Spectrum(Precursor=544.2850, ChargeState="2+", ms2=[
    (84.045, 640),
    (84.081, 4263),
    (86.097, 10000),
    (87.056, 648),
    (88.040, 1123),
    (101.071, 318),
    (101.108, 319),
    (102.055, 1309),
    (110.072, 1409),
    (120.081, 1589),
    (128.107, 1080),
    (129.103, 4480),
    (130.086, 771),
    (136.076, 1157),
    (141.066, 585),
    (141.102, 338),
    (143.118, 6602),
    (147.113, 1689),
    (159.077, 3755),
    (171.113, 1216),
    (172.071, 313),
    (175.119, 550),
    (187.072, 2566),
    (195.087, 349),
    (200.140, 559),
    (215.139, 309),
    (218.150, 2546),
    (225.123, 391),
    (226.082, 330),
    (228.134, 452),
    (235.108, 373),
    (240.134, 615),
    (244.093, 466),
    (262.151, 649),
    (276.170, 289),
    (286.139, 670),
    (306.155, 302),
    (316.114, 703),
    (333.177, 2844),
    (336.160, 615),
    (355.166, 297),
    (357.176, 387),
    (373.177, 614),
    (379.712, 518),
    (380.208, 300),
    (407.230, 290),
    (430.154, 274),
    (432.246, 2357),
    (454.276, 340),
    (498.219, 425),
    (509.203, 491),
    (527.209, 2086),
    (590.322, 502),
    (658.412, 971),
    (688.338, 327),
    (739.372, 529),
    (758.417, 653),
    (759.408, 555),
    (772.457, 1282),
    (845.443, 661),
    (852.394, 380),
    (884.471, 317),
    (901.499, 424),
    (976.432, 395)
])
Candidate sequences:
  DAENLIVN[Deamidated]AK (99%)
PTMs: deamidation on N8 | Elemental formula: C46H78N12O18 | Monoisotopic mass: 1086.5557 Da | Error: -0.2 ppm | Matched intensity: 62% | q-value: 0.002 | From protein: Tetratricopeptide repeat-containing protein (SAMN05444388_105333, A0A1M5PDG3) | Taxon: Flavobacterium johnsoniae | Order taken from the database: D1-A2
Ions assigned:
84.05  immonium E-H2O
84.08  immonium K-NH3
86.10  immonium L/I
87.06  immonium N
88.04  a1
101.11  immonium K
102.06  immonium E
129.10  y1-H2O
130.09  y1-NH3
147.11  y1
159.08  a2
187.07  b2
200.14  y2-H2O
218.15  y2
226.08  internal EN-H2O
228.13  internal NL
244.09  internal EN
286.14  internal VN[Deamidated]A
316.11  b3
333.18  y3
357.18  internal ENL
430.15  b4
432.25  y4
658.41  y6
772.46  y7
884.47  y8-NH3
901.50  y8

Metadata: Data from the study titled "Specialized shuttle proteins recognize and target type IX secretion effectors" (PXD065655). The sample comes from Flavobacterium johnsoniae. Sample details: strain: CJ1827 (streptomycin-resistant derivative of ATCC 17061); material: cell lysate; medium: Casitone Yeast Extract (CYE); extract: anti-GFP co-immunoprecipitation after DSSO cross-linking. The peptides result from digestion with trypsin. Source instrument: Q Exactive Plus. Peaks come from MaxQuant's processed lists, in which most multiply charged fragments are given as 1+.